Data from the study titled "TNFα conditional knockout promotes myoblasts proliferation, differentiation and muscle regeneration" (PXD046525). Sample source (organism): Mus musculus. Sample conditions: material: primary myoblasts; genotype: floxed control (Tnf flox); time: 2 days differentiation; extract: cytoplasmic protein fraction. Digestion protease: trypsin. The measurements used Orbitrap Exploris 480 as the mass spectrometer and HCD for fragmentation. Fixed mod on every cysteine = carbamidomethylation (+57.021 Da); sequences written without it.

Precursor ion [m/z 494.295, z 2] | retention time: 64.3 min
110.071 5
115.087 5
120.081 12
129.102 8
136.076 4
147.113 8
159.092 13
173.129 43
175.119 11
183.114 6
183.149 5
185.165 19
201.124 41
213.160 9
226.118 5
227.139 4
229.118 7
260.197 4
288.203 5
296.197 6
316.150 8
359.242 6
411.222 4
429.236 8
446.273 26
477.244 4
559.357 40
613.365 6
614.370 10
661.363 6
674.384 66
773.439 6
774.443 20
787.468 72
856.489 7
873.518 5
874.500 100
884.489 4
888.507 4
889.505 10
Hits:
1. ISLDLSLAR (firm)
Molecular formula: C43H78N12O14 | Share of listed intensity explained: 71% | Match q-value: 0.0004 | Protein: Histidine--tRNA ligase, mitochondrial (Hars2, Q99KK9) | Location: 318-326 | Taxon: Mus musculus | Precursor neutral mass: 986.575 Da | Residues whose order the peaks leave open: L7-A8
Annotated peaks:
a2	173.129
y1	175.119
b2-H2O	183.114
b2	201.124
internal LD	229.118
b3-H2O	296.197
internal SLD	316.150
y3	359.242
b4-H2O	411.222
b4	429.236
y4	446.273
y5	559.357
y6	674.384
y7	787.468
y8-H2O	856.489
y8	874.500